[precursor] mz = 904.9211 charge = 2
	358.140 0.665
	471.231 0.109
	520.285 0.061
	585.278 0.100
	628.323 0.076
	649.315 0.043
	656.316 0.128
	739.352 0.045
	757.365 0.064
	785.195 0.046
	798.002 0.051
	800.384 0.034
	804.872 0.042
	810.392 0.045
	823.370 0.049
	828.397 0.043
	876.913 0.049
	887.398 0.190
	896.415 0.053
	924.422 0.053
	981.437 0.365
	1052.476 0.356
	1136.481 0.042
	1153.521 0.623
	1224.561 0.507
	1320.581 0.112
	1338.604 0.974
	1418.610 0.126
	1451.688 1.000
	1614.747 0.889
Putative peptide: GHYLNATAGTC(pam)EEMIK (low, 45%); else GHYLNATAGTC(pam)EEMLK (low, 45%)
Mass alone cannot separate the I and L versions.
Neutral mass: 1807.828 Da
Annotation, taking the likeliest candidate:
- y4, 520.285
- y5, 649.315
- y6, 823.370
- y7, 924.422
- y8, 981.437
- y9, 1052.476
- y10, 1153.521
- y11, 1224.561
- y12, 1338.604
- y13, 1451.688
- y14, 1614.747
- b4, 471.231
- b5, 585.278
- b6, 656.316
- b7, 757.365
- b8, 828.397
- b13, 1418.610
- y10-NH3, 1136.481
- y12-H2O, 1320.581
- b7-H2O, 739.352
- b8-H2O, 810.392
- a6, 628.323
- precursor-NH3 2+, 896.415

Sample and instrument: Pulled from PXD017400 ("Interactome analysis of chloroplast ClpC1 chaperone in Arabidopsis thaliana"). The sample was sourced from Arabidopsis thaliana. Recorded for this sample: material: rosette leaf, StrepTactin affinity eluate. The peptides come from proteins digested with trypsin. The peptides were measured on Q Exactive.